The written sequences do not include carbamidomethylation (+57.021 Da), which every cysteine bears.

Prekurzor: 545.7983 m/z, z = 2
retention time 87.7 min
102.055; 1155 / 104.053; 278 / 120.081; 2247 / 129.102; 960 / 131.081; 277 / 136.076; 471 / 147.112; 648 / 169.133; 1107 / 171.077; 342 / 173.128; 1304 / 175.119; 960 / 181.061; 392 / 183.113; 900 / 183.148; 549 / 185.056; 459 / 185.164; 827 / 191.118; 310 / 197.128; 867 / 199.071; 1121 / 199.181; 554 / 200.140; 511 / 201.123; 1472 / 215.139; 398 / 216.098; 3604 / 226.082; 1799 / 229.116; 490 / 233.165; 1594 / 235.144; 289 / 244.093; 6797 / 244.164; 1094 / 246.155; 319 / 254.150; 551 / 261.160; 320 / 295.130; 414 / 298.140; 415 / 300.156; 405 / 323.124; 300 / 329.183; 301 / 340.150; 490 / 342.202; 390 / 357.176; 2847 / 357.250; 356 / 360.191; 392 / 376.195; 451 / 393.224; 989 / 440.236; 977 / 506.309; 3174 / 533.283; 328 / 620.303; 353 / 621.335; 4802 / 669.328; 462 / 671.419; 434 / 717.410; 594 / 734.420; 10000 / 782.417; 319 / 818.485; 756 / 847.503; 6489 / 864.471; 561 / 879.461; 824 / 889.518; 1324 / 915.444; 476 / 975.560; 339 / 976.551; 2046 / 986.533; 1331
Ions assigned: 175.119 y1, 246.155 y2, 393.224 y3, 506.309 y4, 621.335 y5, 734.420 y6, 847.503 y7, 976.551 y8, 244.093 b2, 357.176 b3, 376.195 y3-NH3, 226.082 b2-H2O, 340.150 b3-NH3, 216.098 a2, 329.183 a3, 233.165 internal IF-CO, 261.160 internal IF, 342.202 internal IID, 102.055 imm E, 120.081 imm F
Best match: NEIIDIFAR (confidence 0.99)
Elemental formula: C49H79N13O15 | Precursor mass error: +0.2 ppm | Matched intensity: 65% | Bonds covered: 8 of 8 | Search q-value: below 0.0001

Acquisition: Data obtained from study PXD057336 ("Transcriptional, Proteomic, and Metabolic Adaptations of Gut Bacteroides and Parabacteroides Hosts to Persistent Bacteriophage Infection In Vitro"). Protein cleavage by trypsin. Which instrument and fragmentation? Orbitrap Exploris 480 and HCD.